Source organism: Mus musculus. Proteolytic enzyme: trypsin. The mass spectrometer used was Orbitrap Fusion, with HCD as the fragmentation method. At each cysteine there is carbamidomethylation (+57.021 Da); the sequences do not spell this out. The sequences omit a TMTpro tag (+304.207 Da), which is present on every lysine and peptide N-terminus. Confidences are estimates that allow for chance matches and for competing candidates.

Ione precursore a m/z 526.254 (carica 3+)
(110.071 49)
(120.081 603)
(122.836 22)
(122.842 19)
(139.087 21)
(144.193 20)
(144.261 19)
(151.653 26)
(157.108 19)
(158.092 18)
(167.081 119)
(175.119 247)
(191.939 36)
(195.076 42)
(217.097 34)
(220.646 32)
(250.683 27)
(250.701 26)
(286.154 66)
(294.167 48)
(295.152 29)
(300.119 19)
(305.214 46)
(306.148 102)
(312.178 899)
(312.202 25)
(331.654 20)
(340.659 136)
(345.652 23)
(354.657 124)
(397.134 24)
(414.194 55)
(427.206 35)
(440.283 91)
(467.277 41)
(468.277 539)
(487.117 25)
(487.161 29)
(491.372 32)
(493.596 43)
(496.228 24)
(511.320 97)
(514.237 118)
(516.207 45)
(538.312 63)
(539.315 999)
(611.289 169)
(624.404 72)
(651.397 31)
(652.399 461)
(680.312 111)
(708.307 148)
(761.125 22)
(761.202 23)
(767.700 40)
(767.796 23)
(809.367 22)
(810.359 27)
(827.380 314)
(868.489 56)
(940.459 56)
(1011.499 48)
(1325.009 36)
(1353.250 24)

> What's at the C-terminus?
Arginine, i.e. R.

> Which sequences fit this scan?
YALFS(ph)PSDHR (99%)

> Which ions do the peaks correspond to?
H immonium = 110.071, F immonium = 120.081, y1-H2O = 157.108, y1-NH3 = 158.092, y1 = 175.119, y2-H2O = 294.167, y2-NH3 = 295.152, internal PSD = 300.119, whole tag = 305.214, y5²⁺ = 306.148, y2 = 312.178, y6-H3PO4²⁺ = 340.659, y7-H3PO4²⁺ = 414.194, y3 = 427.206, a1 = 440.283, b1 = 468.277, precursor-H3PO4³⁺ = 493.596, y4-H2O = 496.228, a2 = 511.320, y4 = 514.237, b2 = 539.315, y5 = 611.289, a3 = 624.404, b3 = 652.399, y6-H3PO4 = 680.312, y7-H3PO4 = 827.380, b5-H3PO4 = 868.489, y8-H3PO4 = 940.459, y9-H3PO4 = 1011.499

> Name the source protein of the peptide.
DIS3-like exonuclease 2 (Dis3l2, Q8CI75), residues 263 to 272.